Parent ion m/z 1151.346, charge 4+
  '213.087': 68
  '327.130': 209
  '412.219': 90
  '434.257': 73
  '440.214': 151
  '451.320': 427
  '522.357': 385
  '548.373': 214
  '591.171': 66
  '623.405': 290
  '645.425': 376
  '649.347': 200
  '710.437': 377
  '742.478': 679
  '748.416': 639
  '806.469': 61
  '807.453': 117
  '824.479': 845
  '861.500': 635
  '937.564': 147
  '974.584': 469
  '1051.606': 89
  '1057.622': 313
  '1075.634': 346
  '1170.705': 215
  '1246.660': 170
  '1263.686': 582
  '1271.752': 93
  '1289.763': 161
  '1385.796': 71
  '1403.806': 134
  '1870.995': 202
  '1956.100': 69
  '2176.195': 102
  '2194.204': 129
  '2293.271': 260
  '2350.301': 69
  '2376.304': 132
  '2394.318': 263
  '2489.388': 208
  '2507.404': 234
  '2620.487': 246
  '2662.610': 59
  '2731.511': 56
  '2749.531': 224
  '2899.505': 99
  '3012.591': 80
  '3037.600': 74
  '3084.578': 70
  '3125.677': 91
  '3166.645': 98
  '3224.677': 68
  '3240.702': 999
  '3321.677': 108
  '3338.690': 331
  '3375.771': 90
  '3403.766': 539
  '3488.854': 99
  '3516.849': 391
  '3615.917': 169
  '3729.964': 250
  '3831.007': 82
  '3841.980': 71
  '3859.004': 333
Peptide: [TMTpro]-ESQVLLTLTNPVENLTHVTLLEC[Carbamidomethyl]EEGDPDNINSTAK[TMTpro] (0.99)
Mods: a TMTpro tag on the N-terminus, carbamidomethylation on C23 and a TMTpro tag on K36 | Elemental formula: C185[13C]14H327N47[15N]4O70S | Intensity explained: 63% | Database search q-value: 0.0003 | From protein: Dynactin subunit 4 (Dctn4, Q9QUR2) | Protein positions: 329-364 | Neutral mass: 4601.355 Da
Identified fragments: 213.087 -> int DP, 327.130 -> int PDN, 412.219 -> int TNPV, 434.257 -> b1+, 440.214 -> int NPVE, 451.320 -> y1+, 522.357 -> y2+, 623.405 -> y3+, 649.347 -> b3+, 710.437 -> y4+, 748.416 -> b4+, 806.469 -> y5-H2O+, 807.453 -> y5-NH3+, 824.479 -> y5+, 861.500 -> b5+, 937.564 -> y6+, 974.584 -> b6+, 1051.606 -> y7+, 1057.622 -> b7-H2O+, 1075.634 -> b7+, 1170.705 -> b8-H2O+, 1246.660 -> y9-NH3+, 1263.686 -> y9+, 1271.752 -> b9-H2O+, 1289.763 -> b9+, 1385.796 -> b10-H2O+, 1403.806 -> b10+, 1956.100 -> b15+, 2176.195 -> b17-H2O+, 2194.204 -> b17+, 2293.271 -> b18+, 2376.304 -> b19-H2O+, 2394.318 -> b19+, 2489.388 -> b20-H2O+, 2507.404 -> b20+, 2620.487 -> b21+, 2731.511 -> b22-H2O+, 2749.531 -> b22+, 3224.677 -> b26+, 3321.677 -> b27-H2O+

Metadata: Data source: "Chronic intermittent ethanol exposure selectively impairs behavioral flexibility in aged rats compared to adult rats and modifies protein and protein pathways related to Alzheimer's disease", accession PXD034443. The specimen is from Rattus norvegicus. The digestion used trypsin. Recorded on Q Exactive HF.